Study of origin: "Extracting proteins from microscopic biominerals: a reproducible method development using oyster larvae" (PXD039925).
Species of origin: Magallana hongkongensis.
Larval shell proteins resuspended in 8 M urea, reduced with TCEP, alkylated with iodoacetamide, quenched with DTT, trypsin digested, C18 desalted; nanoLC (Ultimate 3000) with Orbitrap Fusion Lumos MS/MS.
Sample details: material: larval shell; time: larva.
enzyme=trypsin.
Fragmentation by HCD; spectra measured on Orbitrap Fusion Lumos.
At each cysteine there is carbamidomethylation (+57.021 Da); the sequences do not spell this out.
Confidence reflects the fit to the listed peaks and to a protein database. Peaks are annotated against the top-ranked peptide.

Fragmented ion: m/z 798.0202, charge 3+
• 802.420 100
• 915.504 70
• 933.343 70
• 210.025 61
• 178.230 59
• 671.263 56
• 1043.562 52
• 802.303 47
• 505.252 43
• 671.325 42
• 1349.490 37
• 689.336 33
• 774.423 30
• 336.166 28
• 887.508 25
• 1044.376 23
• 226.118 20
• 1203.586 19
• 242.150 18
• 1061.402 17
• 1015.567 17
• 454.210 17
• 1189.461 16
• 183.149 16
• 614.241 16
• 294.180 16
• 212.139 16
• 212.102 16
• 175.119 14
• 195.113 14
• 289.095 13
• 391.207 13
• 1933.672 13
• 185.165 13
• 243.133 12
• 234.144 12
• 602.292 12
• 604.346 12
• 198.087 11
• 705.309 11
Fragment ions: y2 +FK = 294.180, y3 +C = 454.210, y4 +C = 614.241, y5 +G = 671.263, y6 +M = 802.303, y7 +M = 933.343, y8 +Q = 1061.402, y9 +Q = 1189.461, y10 +C = 1349.490, b3 +RYA = 391.207, b4 +N = 505.252, b6 +PS = 689.336, b7 +L = 802.420, b8 +L = 915.504, b9 +Q = 1043.562, b10 +C = 1203.586, y8-NH3 = 1044.376, b6-H2O = 671.325, b6-H2O²⁺ = 336.166, a7 = 774.423, a8 = 887.508, a9 = 1015.567, int(NP) = 212.102, int(LQ) = 242.150, int(QC) = 289.095
Leading candidate: RYANPSLLQCQQMMGCCFK - very high
Chemical formula: C99H158N30O29S5
Theoretical neutral mass: 2391.0415 Da
Share of listed intensity explained: 74%
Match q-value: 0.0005
Neutral mass: 2391.039 Da